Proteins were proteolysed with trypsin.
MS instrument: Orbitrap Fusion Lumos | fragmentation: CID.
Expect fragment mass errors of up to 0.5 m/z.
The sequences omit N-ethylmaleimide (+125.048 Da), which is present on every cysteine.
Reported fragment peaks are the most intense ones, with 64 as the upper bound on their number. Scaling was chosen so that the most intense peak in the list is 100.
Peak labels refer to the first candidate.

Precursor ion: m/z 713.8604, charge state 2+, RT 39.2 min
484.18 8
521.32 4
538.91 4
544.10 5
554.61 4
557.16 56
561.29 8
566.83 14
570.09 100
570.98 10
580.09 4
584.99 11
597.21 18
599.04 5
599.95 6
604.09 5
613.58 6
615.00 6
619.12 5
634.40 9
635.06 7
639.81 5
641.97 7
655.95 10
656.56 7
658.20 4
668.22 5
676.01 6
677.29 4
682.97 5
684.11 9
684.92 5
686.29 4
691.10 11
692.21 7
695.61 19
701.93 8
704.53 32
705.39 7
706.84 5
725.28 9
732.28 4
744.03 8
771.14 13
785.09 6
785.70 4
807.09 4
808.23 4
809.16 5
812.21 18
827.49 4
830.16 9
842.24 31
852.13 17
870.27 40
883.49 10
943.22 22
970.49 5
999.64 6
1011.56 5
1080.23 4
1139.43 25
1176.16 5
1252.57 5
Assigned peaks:
y5+: 557.16
y8+: 842.24
y9+: 943.22
y11+: 1139.43
y11++: 570.09
b5+: 484.18
b6+: 584.99
b8+: 771.14
b9+: 870.27
b13+: 1252.57
precursor-H2O++: 704.53
Best match: GTEPVTGEVPLGDR, very high, 99%
Mods: none
Calculated monoisotopic mass: 1425.7100 Da
Share of listed intensity explained: 48%
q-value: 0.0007
Neutral mass: 1425.706 Da